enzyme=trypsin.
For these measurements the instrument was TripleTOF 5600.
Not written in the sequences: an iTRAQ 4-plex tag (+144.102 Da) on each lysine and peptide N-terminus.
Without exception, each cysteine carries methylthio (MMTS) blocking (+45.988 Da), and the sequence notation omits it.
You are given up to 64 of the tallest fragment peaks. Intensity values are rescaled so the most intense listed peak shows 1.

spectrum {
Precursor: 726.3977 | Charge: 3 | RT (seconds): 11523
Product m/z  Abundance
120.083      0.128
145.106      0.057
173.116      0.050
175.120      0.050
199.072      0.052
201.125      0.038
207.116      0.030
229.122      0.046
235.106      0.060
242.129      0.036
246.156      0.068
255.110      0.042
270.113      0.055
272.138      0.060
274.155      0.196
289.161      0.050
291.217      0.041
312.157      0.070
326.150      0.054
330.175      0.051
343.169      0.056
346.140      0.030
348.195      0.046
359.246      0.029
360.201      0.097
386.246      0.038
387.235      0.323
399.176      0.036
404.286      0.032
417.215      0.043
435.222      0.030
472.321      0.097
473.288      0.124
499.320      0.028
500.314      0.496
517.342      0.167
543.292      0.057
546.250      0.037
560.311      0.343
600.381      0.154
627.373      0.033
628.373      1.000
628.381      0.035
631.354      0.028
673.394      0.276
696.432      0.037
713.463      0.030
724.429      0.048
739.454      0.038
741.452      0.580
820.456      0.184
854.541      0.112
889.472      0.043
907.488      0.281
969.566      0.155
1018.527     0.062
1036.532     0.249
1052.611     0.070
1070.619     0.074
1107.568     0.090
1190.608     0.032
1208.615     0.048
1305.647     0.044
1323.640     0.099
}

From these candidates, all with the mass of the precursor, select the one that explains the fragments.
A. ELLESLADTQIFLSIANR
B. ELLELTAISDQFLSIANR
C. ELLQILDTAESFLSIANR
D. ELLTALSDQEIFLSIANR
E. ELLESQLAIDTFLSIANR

C
For the b and y ions, the match counts are 10 for A, 10 for B, 20 for C, 10 for D and 11 for E.

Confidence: high, 99%
Identified fragments:
imm F 120.083
y1 175.120
int SF 235.106
a1 246.156
y2-NH3 272.138
b1 274.155
y2 289.161
y3-NH3 343.169
a2 359.246
y3 360.201
b2 387.235
int SFLS 435.222
a3 472.321
y4 473.288
b3 500.314
y5-NH3 543.292
y5 560.311
a4 600.381
b4 628.381
y6 673.394
a5 713.463
b5-NH3 724.429
b5 741.452
y7 820.456
b6 854.541
y8-H2O 889.472
y8 907.488
b7 969.566
y9-H2O 1018.527
y9 1036.532
b8-H2O 1052.611
b8 1070.619
y10 1107.568
y11-H2O 1190.608
y11 1208.615
y12-H2O 1305.647
y12 1323.640